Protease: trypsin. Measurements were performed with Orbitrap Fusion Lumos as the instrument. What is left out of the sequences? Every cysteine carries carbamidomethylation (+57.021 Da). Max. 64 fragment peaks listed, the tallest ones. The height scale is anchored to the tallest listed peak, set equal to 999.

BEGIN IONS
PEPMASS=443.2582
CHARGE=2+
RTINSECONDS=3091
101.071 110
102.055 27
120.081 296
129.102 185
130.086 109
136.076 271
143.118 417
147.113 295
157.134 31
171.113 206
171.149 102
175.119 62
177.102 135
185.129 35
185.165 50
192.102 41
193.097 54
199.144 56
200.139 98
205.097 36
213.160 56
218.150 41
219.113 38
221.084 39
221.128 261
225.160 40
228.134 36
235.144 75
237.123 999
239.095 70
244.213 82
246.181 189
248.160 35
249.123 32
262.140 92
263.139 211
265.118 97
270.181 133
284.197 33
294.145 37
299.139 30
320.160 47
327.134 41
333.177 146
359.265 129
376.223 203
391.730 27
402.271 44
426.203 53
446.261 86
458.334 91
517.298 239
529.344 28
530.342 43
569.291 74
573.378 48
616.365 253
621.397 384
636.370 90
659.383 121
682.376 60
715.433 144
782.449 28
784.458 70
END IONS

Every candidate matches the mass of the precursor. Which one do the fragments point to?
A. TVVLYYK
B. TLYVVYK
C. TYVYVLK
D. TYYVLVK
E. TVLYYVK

Best fit: D
b and y ions matched to peaks: 2 for A, 2 for B, 5 for C, 7 for D and 3 for E.

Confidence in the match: 0.99
Explained peaks: 237.123 [a2], 621.397 [y5], 147.113 [y1], 136.076 [Imm-Y], 376.223 [int YVL], 246.181 [y2], 129.102 [y1-H2O], 359.265 [y3], 130.086 [y1-NH3], 265.118 [b2], 458.334 [y4], 784.458 [y6], 426.203 [int YYV]